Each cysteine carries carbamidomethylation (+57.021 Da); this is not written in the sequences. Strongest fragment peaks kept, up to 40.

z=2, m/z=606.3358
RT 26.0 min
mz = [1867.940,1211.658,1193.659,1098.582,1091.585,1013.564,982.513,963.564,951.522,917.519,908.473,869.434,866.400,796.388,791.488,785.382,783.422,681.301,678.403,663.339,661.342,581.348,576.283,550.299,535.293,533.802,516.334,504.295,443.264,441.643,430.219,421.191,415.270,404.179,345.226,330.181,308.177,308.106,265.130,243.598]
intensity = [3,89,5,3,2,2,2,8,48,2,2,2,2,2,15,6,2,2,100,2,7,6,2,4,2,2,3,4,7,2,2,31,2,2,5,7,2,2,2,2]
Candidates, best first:
#1 LFCIPVHGIR (confidence 90%)
Chemical formula: C56H90N16O12S; Matched intensity: 54%; Bond coverage: 6 of 9; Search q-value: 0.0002
Ion assignments:
345.226 → y3
581.348 → y5
678.403 → y6
791.488 → y7
951.522 → y8
1098.582 → y9
421.191 → b3
308.106 → int(FC)
504.295 → int(PVHGI)

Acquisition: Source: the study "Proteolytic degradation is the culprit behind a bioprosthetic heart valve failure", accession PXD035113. Source organism: Homo sapiens. Digestion of the proteins employed trypsin. The data come from maXis.